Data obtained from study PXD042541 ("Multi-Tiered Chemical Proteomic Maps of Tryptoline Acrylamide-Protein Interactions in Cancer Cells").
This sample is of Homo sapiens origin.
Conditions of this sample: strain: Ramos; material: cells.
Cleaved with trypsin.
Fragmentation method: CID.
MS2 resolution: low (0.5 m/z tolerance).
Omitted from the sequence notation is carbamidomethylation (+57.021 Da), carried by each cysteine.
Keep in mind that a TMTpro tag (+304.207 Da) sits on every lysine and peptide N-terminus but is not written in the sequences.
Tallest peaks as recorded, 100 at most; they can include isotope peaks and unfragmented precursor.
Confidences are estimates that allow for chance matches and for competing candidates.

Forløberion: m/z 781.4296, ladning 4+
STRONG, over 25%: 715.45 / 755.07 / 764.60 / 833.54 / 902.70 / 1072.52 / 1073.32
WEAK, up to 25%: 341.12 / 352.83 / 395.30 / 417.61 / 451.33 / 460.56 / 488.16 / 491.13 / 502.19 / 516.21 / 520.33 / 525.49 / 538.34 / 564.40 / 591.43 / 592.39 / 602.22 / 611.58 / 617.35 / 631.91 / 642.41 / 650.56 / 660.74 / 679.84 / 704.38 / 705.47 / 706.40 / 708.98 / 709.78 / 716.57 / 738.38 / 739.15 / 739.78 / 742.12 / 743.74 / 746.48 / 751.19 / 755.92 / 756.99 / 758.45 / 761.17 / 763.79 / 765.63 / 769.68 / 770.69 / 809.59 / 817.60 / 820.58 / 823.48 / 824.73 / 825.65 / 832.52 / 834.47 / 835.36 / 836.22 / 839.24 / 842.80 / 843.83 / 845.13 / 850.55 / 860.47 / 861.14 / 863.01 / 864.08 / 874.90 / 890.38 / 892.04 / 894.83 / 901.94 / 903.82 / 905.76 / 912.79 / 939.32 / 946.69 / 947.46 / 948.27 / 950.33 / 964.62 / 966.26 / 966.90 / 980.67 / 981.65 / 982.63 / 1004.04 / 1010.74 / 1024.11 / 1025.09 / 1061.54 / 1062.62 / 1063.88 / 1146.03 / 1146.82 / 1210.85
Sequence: SQALEFPDQPDIAEDLKDLITR - very high
Modifications: only the fixed ones; Molecular formula: C126[13C]14H226N30[15N]4O45; Precursor mass error: +3.2 ppm; Matched intensity: 38%; Protein match: Calcium/calmodulin-dependent protein kinase kinase 2 (CAMKK2, Q96RR4); Position in protein: 404-425; Order not shown by the fragments: S1-Q2, P7-K17, D18-R22
Fragment annotation: [(715.45, "y16^3"), (1072.52, "y16^2"), (833.54, "b5"), (834.47, "b5 13C"), (980.67, "b6"), (591.43, "b3"), (491.13, "b6^2"), (417.61, "b5^2"), (704.38, "b4"), (520.33, "b2"), (592.39, "b3 13C"), (705.47, "b4 13C"), (617.35, "y5")]